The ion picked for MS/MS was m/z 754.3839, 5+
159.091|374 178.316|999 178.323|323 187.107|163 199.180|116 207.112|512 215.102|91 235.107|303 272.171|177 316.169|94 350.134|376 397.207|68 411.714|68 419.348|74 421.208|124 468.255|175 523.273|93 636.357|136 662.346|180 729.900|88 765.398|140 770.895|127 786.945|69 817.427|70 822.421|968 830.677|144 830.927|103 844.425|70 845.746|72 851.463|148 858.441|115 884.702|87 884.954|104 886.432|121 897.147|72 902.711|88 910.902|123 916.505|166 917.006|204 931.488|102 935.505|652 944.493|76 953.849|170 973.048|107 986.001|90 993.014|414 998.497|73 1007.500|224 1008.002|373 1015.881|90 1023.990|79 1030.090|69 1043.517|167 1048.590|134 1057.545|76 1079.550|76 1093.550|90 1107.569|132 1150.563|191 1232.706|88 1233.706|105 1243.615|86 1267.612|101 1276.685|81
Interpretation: YADVDC(cam)SVGIHPLDLKPGEAPALDWLLGELNHPR
Probability correct: 0.90
Alternatives: none close
Mods: carbamidomethylation on C6
Theoretical neutral mass: 3766.8777 Da
Error: +1.4 ppm
Bond coverage: 13 of 33
Neutral mass: 3766.883 Da
Stretches of unproven order: Y1-A2, V4-K16, G18-E19, A20-D24, N31-H32, P33-R34
What each peak is: imm(W) 159.091; int(SV) 187.107; a2 207.112; int(DV) 215.102; b2 235.107; y2 272.171; b3 350.134; int(PALD) 397.207; y7^2 411.714; y8^2 468.255; y4 523.273; y5 636.357; y18^3 662.346; y6 765.398; y7 822.421; y15^2 851.463; y8 935.505; y17^2 944.493; y18^2 993.014; y9 1048.590; b24^2 1267.612

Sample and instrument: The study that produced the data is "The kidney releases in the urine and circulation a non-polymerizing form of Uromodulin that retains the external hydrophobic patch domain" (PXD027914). Experimental condition: organism: Homo sapiens; method: Orbitrap Fusion Lumos, trypsin digest, EThcD. The sample was digested using trypsin. Ions fragmented via HCD.